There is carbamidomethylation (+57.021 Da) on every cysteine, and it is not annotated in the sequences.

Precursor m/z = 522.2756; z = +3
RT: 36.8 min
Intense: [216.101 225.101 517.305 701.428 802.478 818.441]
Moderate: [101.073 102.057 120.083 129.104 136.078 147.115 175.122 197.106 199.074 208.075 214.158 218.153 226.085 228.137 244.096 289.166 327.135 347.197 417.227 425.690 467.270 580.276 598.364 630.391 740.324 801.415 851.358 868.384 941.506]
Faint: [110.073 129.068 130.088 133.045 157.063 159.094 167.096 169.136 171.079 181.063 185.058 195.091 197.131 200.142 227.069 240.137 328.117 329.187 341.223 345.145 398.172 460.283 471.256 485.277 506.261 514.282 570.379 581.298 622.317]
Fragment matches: 175.12 (y1) | 289.17 (y2) | 417.23 (y3) | 740.32 (y5) | 868.38 (y6) | 485.28 (b4) | 598.36 (b5) | 851.36 (y6-NH3) | 240.14 (b2-H2O) | 467.27 (b4-H2O) | 102.06 (a1) | 341.22 (int(NLL)) | 101.07 (immonium Q) | 133.05 (immonium C(cam)) | 136.08 (immonium Y)
Possible identities: {"EKNLLVQCYQNR": "99%"}
Modified residues: only the fixed ones; Chemical formula: C66H109N21O21S; Monoisotopic mass: 1563.7828 Da; Precursor error: +14.2 ppm; Share of listed intensity explained: 20%; Cleavages seen: 7 of 11; Taxon: Carnobacterium maltaromaticum; Residues whose order the peaks leave open: E1-L4, C8-Y9

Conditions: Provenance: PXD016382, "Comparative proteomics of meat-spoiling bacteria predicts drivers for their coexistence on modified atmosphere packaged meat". Conditions of this sample: material: bacterial cells; medium: meat simulation medium; time: exponential growth phase. The peptides result from digestion with trypsin. Instrument: Q Exactive HF-X (fragmentation by HCD).